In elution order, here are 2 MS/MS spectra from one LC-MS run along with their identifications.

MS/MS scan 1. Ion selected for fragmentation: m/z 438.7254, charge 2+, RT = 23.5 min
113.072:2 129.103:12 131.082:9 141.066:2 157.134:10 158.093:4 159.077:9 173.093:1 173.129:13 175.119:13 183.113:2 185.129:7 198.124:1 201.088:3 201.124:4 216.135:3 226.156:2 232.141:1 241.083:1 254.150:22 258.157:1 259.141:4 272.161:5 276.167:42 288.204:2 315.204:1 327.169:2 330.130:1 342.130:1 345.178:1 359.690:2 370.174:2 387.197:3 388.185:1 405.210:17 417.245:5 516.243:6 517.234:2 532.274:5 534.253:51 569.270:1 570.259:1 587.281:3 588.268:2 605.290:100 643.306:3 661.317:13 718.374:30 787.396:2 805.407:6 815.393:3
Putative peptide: ASLAEETR
Certainty: very strong, 99%
PTMs: none
Intensity explained: 85%
Bond coverage: 7 of 7
Residues the ladder does not order: none
Fragment ions:
113.072 2 ?
129.103 12 ?
131.082 9 a2
141.066 2 b2-H2O
157.134 10 int LA-CO
158.093 4 y1-NH3
159.077 9 b2
173.093 1 int AE-CO
173.129 13 int SL-CO
175.119 13 y1
183.113 2 int SL-H2O
185.129 7 int LA
198.124 1 ?
201.088 3 int AE
201.124 4 int SL
216.135 3 ?
226.156 2 ?
232.141 1 ?
241.083 1 ?
254.150 22 b3-H2O
258.157 1 y2-H2O
259.141 4 y2-NH3
272.161 5 b3
276.167 42 y2
288.204 2 ?
315.204 1 ?
327.169 2 ?
330.130 1 int AEE
342.130 1 ?
345.178 1 ?
359.690 2 y6^2+
370.174 2 ?
387.197 3 y3-H2O
388.185 1 y3-NH3
405.210 17 y3
417.245 5 ?
516.243 6 y4-H2O
517.234 2 ?
532.274 5 ?
534.253 51 y4
569.270 1 ?
570.259 1 ?
587.281 3 y5-H2O
588.268 2 y5-NH3
605.290 100 y5
643.306 3 ?
661.317 13 ?
718.374 30 y6
787.396 2 y7-H2O
805.407 6 y7
815.393 3 ?

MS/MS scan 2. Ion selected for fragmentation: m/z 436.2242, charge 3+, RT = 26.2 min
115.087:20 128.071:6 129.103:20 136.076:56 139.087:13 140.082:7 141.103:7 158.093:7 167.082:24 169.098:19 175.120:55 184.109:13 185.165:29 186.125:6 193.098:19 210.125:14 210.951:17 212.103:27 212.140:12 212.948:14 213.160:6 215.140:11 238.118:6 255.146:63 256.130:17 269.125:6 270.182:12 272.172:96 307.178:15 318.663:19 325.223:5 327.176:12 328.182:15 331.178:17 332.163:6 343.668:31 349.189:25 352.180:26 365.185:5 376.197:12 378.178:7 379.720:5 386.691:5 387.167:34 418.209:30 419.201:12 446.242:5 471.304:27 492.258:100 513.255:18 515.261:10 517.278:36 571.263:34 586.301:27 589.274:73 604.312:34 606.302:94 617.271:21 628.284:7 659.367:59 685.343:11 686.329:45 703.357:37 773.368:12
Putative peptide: KGYPASPNGYPR
Certainty: very strong, 99%
PTMs: none
Intensity explained: 64%
Bond coverage: 9 of 11
Residues the ladder does not order: K1-G2, G9-Y10
Fragment ions:
115.087 20 ?
128.071 6 ?
129.103 20 ?
136.076 56 immonium Y
139.087 13 ?
140.082 7 ?
141.103 7 ?
158.093 7 y1-NH3
167.082 24 ?
169.098 19 b2-NH3
175.120 55 y1
184.109 13 int PN-CO
185.165 29 ?
186.125 6 b2
193.098 19 ?
210.125 14 ?
210.951 17 ?
212.103 27 int PN
212.140 12 ?
212.948 14 ?
213.160 6 ?
215.140 11 ?
238.118 6 y4-NH3^2+
255.146 63 y2-NH3
256.130 17 int PAS
269.125 6 int PNG
270.182 12 ?
272.172 96 y2
307.178 15 ?
318.663 19 ?
325.223 5 ?
327.176 12 ?
328.182 15 ?
331.178 17 b3-H2O
332.163 6 b3-NH3
343.668 31 y6-NH3^2+
349.189 25 b3
352.180 26 y6^2+
365.185 5 ?
376.197 12 ?
378.178 7 ?
379.720 5 ?
386.691 5 y7-H2O^2+
387.167 34 ?
418.209 30 y3-NH3
419.201 12 ?
446.242 5 b4
471.304 27 ?
492.258 100 y4
513.255 18 ?
515.261 10 ?
517.278 36 b5
571.263 34 ?
586.301 27 b6-H2O
589.274 73 y5-NH3
604.312 34 b6
606.302 94 y5
617.271 21 ?
628.284 7 ?
659.367 59 ?
685.343 11 ?
686.329 45 y6-NH3
703.357 37 y6
773.368 12 y7-NH3

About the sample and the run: Origin (species): Homo sapiens. The digesting enzyme was trypsin. How were the ions fragmented? By HCD.